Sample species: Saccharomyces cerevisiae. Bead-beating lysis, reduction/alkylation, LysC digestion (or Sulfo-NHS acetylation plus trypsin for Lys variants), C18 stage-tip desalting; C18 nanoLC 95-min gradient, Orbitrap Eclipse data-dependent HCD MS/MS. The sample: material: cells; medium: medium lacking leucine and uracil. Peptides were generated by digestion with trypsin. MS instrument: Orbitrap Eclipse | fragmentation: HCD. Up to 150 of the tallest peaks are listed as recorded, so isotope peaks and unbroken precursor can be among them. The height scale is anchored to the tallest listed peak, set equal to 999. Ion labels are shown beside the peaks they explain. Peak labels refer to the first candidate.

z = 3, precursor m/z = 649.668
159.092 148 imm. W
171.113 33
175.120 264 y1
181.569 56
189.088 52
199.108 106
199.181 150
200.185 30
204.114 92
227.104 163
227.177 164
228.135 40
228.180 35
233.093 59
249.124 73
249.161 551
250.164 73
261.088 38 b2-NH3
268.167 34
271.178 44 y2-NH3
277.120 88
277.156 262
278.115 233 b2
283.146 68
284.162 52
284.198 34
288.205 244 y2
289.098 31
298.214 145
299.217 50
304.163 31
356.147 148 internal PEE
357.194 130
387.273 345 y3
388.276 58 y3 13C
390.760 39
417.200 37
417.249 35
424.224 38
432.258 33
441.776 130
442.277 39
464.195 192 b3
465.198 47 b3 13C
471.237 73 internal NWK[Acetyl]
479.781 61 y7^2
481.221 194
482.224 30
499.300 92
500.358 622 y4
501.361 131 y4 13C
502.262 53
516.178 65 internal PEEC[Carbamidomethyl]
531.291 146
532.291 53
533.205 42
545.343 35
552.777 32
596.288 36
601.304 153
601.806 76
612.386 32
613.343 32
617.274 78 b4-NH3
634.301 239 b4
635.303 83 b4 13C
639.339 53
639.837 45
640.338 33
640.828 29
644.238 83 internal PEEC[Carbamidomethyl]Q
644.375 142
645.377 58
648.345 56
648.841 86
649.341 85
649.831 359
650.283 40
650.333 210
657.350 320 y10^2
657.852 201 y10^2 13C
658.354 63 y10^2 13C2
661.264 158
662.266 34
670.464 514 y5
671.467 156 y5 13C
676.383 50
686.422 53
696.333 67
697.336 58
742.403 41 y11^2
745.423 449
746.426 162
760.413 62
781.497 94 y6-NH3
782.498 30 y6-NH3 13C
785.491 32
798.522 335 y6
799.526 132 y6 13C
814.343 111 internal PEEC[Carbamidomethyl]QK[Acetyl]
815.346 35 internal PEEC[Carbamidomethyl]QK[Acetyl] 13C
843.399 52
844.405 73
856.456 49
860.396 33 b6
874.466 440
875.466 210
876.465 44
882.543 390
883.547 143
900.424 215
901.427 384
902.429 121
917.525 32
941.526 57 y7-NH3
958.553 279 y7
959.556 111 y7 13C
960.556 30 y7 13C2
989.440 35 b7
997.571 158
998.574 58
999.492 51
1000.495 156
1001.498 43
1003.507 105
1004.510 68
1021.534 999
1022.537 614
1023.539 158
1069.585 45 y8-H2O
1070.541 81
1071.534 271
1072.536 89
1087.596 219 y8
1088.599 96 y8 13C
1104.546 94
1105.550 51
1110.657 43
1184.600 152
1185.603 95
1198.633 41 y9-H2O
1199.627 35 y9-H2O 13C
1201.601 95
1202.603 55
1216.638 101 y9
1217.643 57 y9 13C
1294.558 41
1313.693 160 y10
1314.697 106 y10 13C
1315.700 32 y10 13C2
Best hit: YNWK[Acetyl]PEEC[Carbamidomethyl]QK[Acetyl]LVLR
Probability correct: 0.90
PTMs: acetylation on K4, carbamidomethylation on C8 and acetylation on K10
Theoretical neutral mass: 1945.9720 Da
Matched intensity: 36%
Bonds covered: 12 of 13
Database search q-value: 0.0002
From protein: Phenylalanine--tRNA ligase alpha subunit (FRS2, P15625)
Position in protein: 316-329
Residues the ladder does not order: Y1-N2